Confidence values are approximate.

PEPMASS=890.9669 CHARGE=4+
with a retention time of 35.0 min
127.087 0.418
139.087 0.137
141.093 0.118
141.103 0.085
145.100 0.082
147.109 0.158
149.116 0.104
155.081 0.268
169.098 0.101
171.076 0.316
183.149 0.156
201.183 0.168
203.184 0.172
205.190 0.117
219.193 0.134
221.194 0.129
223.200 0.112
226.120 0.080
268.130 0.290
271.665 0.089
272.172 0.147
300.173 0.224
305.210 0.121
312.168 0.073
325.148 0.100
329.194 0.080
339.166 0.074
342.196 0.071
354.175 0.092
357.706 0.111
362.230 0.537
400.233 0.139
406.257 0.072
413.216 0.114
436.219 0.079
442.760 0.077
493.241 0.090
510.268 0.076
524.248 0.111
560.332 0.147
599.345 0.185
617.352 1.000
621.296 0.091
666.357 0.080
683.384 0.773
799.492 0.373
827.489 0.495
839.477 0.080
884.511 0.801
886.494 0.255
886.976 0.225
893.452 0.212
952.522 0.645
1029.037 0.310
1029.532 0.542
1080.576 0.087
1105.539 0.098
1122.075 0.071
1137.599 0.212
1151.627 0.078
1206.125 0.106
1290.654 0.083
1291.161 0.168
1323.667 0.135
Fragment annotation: y2 at 272.172 | y3 at 329.194 | y4 at 400.233 | y7 at 683.384 | y7^2 at 342.196 | y9 at 839.477 | y10 at 952.522 | y12 at 1080.576 | y13 at 1137.599 | y15 at 1323.667 | y25^2 at 1290.654 | b1 at 362.230 | b3 at 560.332 | b4 at 617.352 | b6 at 827.489 | b7 at 884.511 | b10 at 1151.627 | y3-NH3 at 312.168 | y7-NH3 at 666.357 | b4-H2O at 599.345 | a6 at 799.492 | GP-CO internal at 127.087 | GP internal at 155.081 | P[+15.9949]G internal at 171.076 | AGP internal at 226.120 | GPP[+15.9949] internal at 268.130 | GPP[+15.9949]G internal at 325.148 | y25^2 M+1 at 1291.161
Possible peptides:
1) [+304.2054]-GPTGPIGPP[+15.9949]GP[+15.9949]AGQP[+15.9949]GDK[+304.2054]GEGGAP[+15.9949]GVP[+15.9949]GIAGPR [uncertain]
2) [+304.2054]-GPTGPIGP[+15.9949]P[+15.9949]GPAGQP[+15.9949]GDK[+304.2054]GEGGAP[+15.9949]GVP[+15.9949]GIAGPR [outside chance]
The fragments leave the site open.
Measured neutral mass: 3559.838 Da

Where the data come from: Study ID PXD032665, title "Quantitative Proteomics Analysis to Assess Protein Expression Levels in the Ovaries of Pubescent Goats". The sample derives from Capra hircus. The peptides result from digestion with trypsin. Spectra were acquired on Q Exactive HF.